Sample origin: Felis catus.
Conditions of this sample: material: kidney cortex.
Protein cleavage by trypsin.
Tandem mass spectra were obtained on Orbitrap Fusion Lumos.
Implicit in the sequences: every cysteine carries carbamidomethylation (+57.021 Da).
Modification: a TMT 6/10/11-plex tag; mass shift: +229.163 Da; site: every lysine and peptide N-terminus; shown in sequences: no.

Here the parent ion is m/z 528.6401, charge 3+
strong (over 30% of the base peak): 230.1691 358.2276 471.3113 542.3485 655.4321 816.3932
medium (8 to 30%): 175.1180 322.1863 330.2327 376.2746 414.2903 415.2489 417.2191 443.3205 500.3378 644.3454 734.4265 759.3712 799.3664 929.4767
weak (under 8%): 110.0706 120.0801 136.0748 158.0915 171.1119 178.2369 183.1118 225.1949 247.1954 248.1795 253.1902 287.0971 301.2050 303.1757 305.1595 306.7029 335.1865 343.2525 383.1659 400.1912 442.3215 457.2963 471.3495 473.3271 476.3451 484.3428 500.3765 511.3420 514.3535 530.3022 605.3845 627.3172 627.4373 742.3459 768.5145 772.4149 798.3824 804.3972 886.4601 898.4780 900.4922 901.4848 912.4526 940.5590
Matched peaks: 175.1180 -> y1 | 303.1757 -> y2 | 417.2191 -> y3 | 530.3022 -> y4 | 644.3454 -> y5 | 759.3712 -> y6 | 816.3932 -> y7 | 929.4767 -> y8 | 358.2276 -> b1 | 471.3113 -> b2 | 542.3485 -> b3 | 655.4321 -> b4 | 768.5145 -> b5 | 940.5590 -> b7 | 158.0915 -> y1-NH3 | 400.1912 -> y3-NH3 | 627.3172 -> y5-NH3 | 742.3459 -> y6-NH3 | 798.3824 -> y7-H2O | 799.3664 -> y7-NH3 | 912.4526 -> y8-NH3 | 330.2327 -> a1 | 443.3205 -> a2 | 514.3535 -> a3 | 627.4373 -> a4 | 171.1119 -> int IG | 287.0971 -> int GDN | 230.1691 -> tag ion
Matches: {"QLAIIGDNINQR": 0.99}
Modified residues: only the fixed ones
Formula: C65[13C]4H119N20[15N]O21
Calculated mass: 1582.8994 Da
Error: -0.6 ppm
Explained intensity: 77%
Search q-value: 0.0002
Protein: BCL2 antagonist/killer 1 (BAK1, A0ABI7ZYD8)
Location: 77-88
Taxon: Felis catus
Order not fixed by the main ion series: none